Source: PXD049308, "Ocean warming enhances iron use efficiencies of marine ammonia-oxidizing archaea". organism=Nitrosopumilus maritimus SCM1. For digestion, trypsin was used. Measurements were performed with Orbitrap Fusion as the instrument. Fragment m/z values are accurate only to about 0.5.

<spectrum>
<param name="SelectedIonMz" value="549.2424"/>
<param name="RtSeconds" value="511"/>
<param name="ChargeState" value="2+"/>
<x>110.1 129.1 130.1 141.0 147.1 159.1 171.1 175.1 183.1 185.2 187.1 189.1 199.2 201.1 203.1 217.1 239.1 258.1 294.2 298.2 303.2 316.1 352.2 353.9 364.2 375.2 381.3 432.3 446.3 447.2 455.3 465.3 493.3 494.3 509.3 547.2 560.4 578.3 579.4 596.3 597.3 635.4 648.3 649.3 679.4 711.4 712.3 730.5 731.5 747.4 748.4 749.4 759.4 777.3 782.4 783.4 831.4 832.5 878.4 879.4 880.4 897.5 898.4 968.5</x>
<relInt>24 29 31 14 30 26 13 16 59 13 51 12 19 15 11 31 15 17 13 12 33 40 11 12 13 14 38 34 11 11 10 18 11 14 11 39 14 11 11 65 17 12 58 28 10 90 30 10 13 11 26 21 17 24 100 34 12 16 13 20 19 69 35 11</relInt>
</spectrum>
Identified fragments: 129.1 y1-H2O+, 130.1 b1+, 147.1 y1+, 183.1 b2-H2O+, 201.1 b2+, 294.2 y2+, 298.2 b3-H2O+, 316.1 b3+, 364.2 y3-NH3+, 381.3 y3+, 509.3 y4+, 578.3 y5-H2O+, 596.3 y5+, 597.3 y5+ M+1, 711.4 y6+, 712.3 y6+ M+1, 782.4 y7+, 783.4 y7+ M+1, 879.4 y8-H2O+, 897.5 y8+, 898.4 y8+ M+1, 968.5 y9+
Call: [Acetyl]-SADADSQSFK
Reliability: 0.99
Molecular formula: C45H68N12O20
Calculated monoisotopic mass: 1096.4673 Da
Precursor mass error: +2.7 ppm
Bonds covered: 9 of 9
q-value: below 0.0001
Protein's organism: Nitrosopumilus maritimus
Observed mass: 1096.470 Da
Residues whose order the peaks leave open: none